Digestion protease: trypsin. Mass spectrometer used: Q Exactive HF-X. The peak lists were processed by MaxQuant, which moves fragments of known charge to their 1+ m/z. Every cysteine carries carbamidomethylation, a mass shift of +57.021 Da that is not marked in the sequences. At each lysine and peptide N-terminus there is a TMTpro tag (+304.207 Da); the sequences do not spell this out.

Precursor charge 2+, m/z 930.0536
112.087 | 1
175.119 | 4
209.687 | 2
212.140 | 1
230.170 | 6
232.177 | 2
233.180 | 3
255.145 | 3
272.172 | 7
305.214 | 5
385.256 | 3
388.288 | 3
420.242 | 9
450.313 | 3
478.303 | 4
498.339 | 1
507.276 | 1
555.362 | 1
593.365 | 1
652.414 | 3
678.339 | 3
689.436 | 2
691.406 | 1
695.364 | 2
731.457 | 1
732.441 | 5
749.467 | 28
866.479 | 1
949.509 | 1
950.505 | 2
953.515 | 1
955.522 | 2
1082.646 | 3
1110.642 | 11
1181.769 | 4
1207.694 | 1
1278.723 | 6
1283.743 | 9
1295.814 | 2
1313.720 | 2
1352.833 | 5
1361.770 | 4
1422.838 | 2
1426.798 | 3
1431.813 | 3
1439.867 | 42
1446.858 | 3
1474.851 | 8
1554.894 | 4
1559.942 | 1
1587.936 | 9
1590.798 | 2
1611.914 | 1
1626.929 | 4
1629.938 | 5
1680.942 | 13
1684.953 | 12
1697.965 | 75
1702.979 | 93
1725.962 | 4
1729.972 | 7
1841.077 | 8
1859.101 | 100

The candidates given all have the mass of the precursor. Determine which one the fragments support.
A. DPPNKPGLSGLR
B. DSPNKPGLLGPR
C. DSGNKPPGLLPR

Answer: C

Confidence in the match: 0.99
Fragment ions: parent at 1859.10; y11 at 1439.87; y7 at 749.47; b5 at 1110.64; b1 at 420.24; b10 at 1587.94; b9 at 1474.85; y2 at 272.17; y7-NH3 at 732.44; y10 at 1352.83; whole tag at 305.21; y8 at 1181.77; y1 at 175.12; b8 at 1361.77; internal PPGLL at 478.30; a5 at 1082.65; a9 at 1446.86; y2-NH3 at 255.15; y3 at 385.26; y6 at 652.41; b4 at 678.34; y9 at 1295.81; y11-NH3 at 1422.84; b6 at 1207.69; b2 at 507.28; internal SGNK at 691.41; y5 at 555.36; a10 at 1559.94; y4 at 498.34; imm R-NH3 at 112.09